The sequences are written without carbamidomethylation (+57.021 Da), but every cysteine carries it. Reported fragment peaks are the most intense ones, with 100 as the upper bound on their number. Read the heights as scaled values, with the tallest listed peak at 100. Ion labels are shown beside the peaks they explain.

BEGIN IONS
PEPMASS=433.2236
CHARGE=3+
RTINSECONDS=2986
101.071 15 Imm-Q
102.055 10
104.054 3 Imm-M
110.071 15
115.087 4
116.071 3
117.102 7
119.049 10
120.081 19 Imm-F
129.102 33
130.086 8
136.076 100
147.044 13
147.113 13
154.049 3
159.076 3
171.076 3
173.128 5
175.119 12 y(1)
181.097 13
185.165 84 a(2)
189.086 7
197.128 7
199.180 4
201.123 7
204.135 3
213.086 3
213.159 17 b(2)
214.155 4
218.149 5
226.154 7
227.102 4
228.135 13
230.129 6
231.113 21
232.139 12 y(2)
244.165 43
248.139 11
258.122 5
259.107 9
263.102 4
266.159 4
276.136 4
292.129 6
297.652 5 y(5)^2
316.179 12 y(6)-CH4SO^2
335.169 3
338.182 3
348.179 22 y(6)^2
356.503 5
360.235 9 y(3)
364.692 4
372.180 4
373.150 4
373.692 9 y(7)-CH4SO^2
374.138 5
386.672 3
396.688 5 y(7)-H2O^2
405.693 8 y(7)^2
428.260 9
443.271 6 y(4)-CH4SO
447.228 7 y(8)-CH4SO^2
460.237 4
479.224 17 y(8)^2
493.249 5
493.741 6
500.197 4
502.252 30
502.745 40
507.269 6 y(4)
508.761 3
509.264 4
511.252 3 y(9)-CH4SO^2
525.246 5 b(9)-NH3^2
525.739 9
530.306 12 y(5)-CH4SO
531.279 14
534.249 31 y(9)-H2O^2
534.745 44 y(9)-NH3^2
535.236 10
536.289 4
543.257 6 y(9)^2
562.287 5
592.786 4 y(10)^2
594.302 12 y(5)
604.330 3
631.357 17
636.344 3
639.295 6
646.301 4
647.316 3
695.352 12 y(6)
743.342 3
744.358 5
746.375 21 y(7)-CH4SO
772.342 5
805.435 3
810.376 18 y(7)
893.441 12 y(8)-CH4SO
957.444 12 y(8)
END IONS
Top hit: LVQFDTSM[Oxidation]KGR
Chance of being right: 99%
Modified residues: oxidation on M8
Calculated mass: 1296.6496 Da
Intensity explained: 41%
Bonds covered: 10 of 10
Organism: Mus musculus
Observed mass: 1296.649 Da
Stretches of unproven order: none

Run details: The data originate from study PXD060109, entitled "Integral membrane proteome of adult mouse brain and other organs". The sample was sourced from Mus musculus. Sample details: genotype: wild type; material: kidney; extract: integral membrane fraction (carbonate-extracted); time: adult. The sample was digested using trypsin.